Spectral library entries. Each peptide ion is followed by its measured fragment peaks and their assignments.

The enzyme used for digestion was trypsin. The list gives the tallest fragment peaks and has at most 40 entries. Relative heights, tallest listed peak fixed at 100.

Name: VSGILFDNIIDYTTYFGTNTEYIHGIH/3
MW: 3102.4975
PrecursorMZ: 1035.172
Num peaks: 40
120.081 25 immonium F
136.076 72 immonium Y
143.118 23
156.077 33 y1
187.111 15
226.119 58 b3-H2O
230.111 23
244.130 28 b3
258.145 31 internal SGI
326.179 22 y3
329.218 66 a4
343.174 18
357.214 31 b4
371.230 26 internal SGIL
377.148 19 internal FDN
442.298 12
463.244 53 y4
470.291 14
490.236 27
576.334 18
603.316 20
615.332 12
739.390 26 y6
868.429 19 y7
959.522 20 b9
969.479 22 y8
1083.520 29 y9
1086.520 17
1184.573 22 y10
1187.629 17 b11
1223.578 16 y11-H2O
1233.589 13
1241.592 100 y11
1370.646 20 y12-H2O
1388.660 81 y12
1551.726 33 y13
1652.770 19 y14
1753.817 19 y15
2031.911 16 y17
2144.072 14
Posterior probability: 99%

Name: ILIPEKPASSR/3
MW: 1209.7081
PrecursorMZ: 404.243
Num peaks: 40
110.072 36
120.081 91
129.100 100
130.076 21
136.076 27
141.074 12
147.113 29
157.126 20
171.099 12
173.120 13
175.119 47 y1
180.103 24
185.130 12
199.157 46
203.102 19
219.142 22
227.139 33
232.142 11
240.125 15
254.150 27
282.144 15
285.229 20
288.204 32
436.240 59 y8++
442.278 56
505.218 23
506.276 91
517.273 65 y5
545.331 20
559.236 17
559.292 25
628.367 20
645.368 16 y6
676.385 13
692.366 30
723.421 16
741.465 29
774.411 15 y7
871.463 14 y8
907.517 13
Posterior probability: 99%

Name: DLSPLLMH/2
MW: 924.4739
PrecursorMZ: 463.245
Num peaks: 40
110.071 9 immonium H
120.080 6
129.092 8
141.102 4
143.071 20
156.079 37 y1
183.133 11
185.130 6
199.128 4
201.123 98 a2
211.144 9
229.119 26 b2
269.110 4 y2-H2O
280.166 3
287.124 25
297.143 3
298.171 9
315.188 10
319.154 5
324.225 16
331.192 4
343.191 29
347.148 12
353.175 5
361.198 60
365.160 12
371.185 42
374.166 3
383.230 3
389.196 100
393.157 33
400.201 14 y3
407.206 5
411.209 18
417.190 51
455.269 4 internal PLLM
513.287 10 y4
542.301 3
610.339 41 y5
697.370 14 y6
Posterior probability: 99%